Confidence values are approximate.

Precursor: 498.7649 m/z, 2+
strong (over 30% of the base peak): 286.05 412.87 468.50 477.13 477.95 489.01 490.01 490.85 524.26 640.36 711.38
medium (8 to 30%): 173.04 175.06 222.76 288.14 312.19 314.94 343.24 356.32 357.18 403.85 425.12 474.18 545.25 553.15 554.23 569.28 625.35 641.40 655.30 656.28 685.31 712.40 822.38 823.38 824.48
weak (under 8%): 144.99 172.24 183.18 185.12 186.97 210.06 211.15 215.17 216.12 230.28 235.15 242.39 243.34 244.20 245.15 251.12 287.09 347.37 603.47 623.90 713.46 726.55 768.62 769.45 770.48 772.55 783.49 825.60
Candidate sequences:
- [Carbamyl]-ELASQIHR (0.85)
- something else (0.15)
Modified residues: carbamylation on the N-terminus; Calculated mass: 995.5148 Da; Cleavages seen: 7 of 7; Order not shown by the fragments: none
Peak annotations:
* 173.04 = b1
* 175.06 = y1
* 286.05 = b2
* 312.19 = y2
* 356.32 = y6++
* 357.18 = b3
* 412.87 = y7++
* 425.12 = y3
* 490.01 = precursor-H2O++
* 553.15 = y4
* 640.36 = y5
* 641.40 = y5 isotope
* 685.31 = b6
* 711.38 = y6
* 712.40 = y6 isotope
* 822.38 = b7
* 823.38 = b7 isotope
* 824.48 = y7
* 825.60 = y7 isotope

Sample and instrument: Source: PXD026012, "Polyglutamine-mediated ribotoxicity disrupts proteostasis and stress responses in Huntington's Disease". Species in the dataset: Homo sapiens and Mus musculus. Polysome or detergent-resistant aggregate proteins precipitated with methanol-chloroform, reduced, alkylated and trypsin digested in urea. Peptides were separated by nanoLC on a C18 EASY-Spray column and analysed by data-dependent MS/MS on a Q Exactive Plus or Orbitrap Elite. Sample details: method: CID, ion trap MS/MS peak list (MaxQuant). Peptides were generated by digestion with trypsin. Fragments were measured at unit resolution, so match them within 0.5 m/z.